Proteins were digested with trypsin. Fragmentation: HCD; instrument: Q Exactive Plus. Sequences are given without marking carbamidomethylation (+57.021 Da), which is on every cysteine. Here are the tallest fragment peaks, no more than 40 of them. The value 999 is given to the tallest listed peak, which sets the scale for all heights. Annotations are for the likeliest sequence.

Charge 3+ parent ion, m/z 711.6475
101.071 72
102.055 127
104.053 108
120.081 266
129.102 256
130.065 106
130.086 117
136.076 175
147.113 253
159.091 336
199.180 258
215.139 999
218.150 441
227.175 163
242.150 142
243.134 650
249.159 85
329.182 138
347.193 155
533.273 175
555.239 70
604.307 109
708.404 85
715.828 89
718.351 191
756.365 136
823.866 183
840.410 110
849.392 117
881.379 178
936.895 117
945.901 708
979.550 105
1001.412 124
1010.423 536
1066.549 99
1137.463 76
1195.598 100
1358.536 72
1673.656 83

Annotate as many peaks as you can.
147.113 y1 +K; 218.150 y2 +A; 347.193 y3 +E; 533.273 y4 +W; 604.307 y5 +A; 718.351 y6 +N; 849.392 y7 +M; 715.828 y11^2+; 823.866 y13^2+ +TD; 881.379 y14^2+ +D; 945.901 y15^2+ +E; 1010.423 y16^2+ +E; 243.134 b2 +IE; 1137.463 b9; 129.102 y1-H2O; 130.086 y1-NH3; 329.182 y3-H2O; 936.895 y15-H2O^2+; 1001.412 y16-H2O^2+; 215.139 a2; 102.055 immonium E; 104.053 immonium M; 120.081 immonium F; 136.076 immonium Y; 159.091 immonium W

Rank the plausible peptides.
IEEDTDRDYFMNAWEAK
Match confidence: near certain

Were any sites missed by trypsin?
1, C-terminal to R7.